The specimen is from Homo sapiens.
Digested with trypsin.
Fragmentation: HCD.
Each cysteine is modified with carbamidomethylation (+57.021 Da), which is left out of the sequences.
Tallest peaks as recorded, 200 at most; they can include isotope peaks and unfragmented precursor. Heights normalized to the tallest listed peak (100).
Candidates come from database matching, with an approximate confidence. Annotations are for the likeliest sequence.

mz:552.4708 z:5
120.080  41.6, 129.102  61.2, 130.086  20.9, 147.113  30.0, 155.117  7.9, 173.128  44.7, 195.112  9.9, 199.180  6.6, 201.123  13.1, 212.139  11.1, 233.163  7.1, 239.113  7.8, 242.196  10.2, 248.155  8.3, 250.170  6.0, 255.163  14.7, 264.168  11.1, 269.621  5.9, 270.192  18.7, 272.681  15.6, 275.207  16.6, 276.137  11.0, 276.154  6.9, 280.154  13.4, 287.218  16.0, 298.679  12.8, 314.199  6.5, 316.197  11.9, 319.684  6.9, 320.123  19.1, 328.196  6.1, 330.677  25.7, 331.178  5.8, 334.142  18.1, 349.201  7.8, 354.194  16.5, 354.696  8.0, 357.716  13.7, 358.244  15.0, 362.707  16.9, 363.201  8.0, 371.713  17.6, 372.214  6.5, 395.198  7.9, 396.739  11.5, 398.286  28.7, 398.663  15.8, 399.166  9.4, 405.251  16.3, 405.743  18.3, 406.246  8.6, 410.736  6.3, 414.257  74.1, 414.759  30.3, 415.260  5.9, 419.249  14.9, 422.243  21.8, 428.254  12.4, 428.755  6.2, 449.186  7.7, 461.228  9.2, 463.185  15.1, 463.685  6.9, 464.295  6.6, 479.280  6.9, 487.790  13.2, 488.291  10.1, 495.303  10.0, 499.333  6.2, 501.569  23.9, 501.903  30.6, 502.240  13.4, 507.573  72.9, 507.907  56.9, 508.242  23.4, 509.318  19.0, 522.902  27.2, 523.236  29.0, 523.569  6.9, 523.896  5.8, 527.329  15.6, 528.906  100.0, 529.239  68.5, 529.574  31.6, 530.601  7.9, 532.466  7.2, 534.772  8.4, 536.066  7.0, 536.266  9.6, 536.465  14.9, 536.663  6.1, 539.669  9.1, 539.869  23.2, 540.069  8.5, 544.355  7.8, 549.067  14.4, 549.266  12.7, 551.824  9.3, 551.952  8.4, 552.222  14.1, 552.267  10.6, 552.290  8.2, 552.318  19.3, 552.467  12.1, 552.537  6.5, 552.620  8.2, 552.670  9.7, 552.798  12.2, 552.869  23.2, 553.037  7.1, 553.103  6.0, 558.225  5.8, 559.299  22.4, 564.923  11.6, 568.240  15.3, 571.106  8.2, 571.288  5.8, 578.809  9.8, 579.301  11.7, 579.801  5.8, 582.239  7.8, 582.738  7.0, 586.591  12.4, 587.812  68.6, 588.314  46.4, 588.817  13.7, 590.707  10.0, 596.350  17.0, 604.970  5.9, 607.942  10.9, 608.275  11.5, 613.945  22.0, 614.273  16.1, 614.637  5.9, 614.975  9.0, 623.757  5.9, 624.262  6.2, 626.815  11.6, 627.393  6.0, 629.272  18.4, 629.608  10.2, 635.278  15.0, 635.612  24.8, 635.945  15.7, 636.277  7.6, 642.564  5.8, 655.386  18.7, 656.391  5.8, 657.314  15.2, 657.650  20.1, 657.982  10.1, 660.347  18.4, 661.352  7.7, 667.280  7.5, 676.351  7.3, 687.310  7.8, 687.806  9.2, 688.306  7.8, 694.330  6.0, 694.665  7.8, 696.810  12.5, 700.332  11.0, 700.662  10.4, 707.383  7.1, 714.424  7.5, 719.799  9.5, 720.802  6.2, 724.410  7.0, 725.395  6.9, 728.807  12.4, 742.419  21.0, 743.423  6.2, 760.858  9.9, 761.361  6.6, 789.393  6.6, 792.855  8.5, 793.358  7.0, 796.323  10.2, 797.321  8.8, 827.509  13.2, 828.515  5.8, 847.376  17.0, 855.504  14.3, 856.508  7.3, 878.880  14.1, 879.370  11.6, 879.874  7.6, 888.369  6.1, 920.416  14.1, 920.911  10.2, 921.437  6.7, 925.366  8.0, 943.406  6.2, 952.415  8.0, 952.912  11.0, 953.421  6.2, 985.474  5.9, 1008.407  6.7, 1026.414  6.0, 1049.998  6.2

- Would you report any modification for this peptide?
  Yes, this peptide has oxidation on M20.

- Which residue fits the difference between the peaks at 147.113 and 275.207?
  The two peaks differ by 128.094; this matches lysine (K), residue mass 128.095.

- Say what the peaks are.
  y(1) +K 147.113 | y(2) +K 275.207 | y(3) +M(ox) 422.243 | y(4) +H 559.299 | y(4)++ 280.154 | y(5) +T 660.347 | y(5)++ 330.677 | y(6) +E 789.393 | y(6)++ 395.198 | y(12)++ 792.855 | y(12)+++ 528.906 | y(14)++ +GD 878.880 | y(15)++ +F 952.415 | y(15)+++ 635.278 | b(2) +RL 270.192 | b(3) +K 398.286 | b(4) +E 527.329 | b(4)++ 264.168 | b(5) +Q 655.386 | b(5)++ 328.196 | b(6) +S 742.419 | b(6)++ 371.713 | b(7) +I 855.504 | b(7)++ 428.254 | b(10)++ +FGD 587.812 | b(14)+++ 571.288 | b(16)++ +EE 985.474 | b(16)+++ 657.314 | b(17)++ +E 1049.998 | b(17)+++ 700.332 | y(1)-H2O 129.102 | y(1)-NH3 130.086 | y(3)-CH4SO 358.244 | y(4)-CH4SO 495.303 | y(4)-CH4SO++ 248.155 | y(5)-CH4SO 596.350 | y(5)-CH4SO++ 298.679 | y(12)-CH4SO++ 760.858 | y(15)-CH4SO++ 920.416 | y(15)-H2O++ 943.406 | b(4)-H2O 509.318 | b(4)-H2O++ 255.163 | b(5)-NH3++ 319.684 | b(6)-H2O 724.410 | b(6)-NH3 725.395 | b(6)-H2O++ 362.707 | b(6)-NH3++ 363.201 | b(7)-H2O++ 419.249 | b(10)-H2O++ 578.809 | b(10)-NH3++ 579.301 | a(2) 242.196 | a(4) 499.333 | a(5) 627.393 | a(6) 714.424 | a(7) 827.509 | p-CH4SO^5 539.669 | p-NH3^5 549.067 | p^5 552.467 | int. SI-CO 173.128 | int. SI 201.123 | int. TH 239.113 | int. M(ox)K 276.137 | int. FGD 320.123 | imm F 120.080 | y(5)++ isotope 331.178 | b(6)++ isotope 372.214 | b(7)++ isotope 428.755 | y(12)+++ isotope 529.239 | y(12)+++ 2nd isotope 529.574 | p-CH4SO^5 isotope 539.869 | p-CH4SO^5 2nd isotope 540.069 | p-NH3^5 isotope 549.266 | p^5 isotope 552.670 | p^5 2nd isotope 552.869 | b(10)-NH3++ isotope 579.801 | b(10)++ isotope 588.314 | b(10)++ 2nd isotope 588.817 | y(15)+++ isotope 635.612 | y(15)+++ 2nd isotope 635.945 | y(15)+++ 3rd isotope 636.277 | b(5) isotope 656.391 | b(16)+++ isotope 657.650 | b(16)+++ 2nd isotope 657.982 | y(5) isotope 661.352 | b(17)+++ isotope 700.662 | b(6) isotope 743.423 | y(12)-CH4SO++ isotope 761.361 | y(12)++ isotope 793.358 | a(7) isotope 828.515 | b(7) isotope 856.508 | y(15)-CH4SO++ isotope 920.911 | y(15)++ isotope 952.912 | y(15)++ 2nd isotope 953.421

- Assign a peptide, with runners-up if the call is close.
  RLKEQSIFGDHRDEEEETHM(ox)KK
Chance of being right: 99%

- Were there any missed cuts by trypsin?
  The number of missed sites is 4: after R1, K3, R12 and K21.

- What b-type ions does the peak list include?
  b2, b3, b4, b5, b6, b7, b10, b14, b16 and b17.

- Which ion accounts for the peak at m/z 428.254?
  Ion: b(7)++. m/z: 428.254. Corresponds to the first 7 residues (RLKEQSI), charge 2+.

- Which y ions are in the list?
  y1, y2, y3, y4, y5, y6, y12, y14 and y15.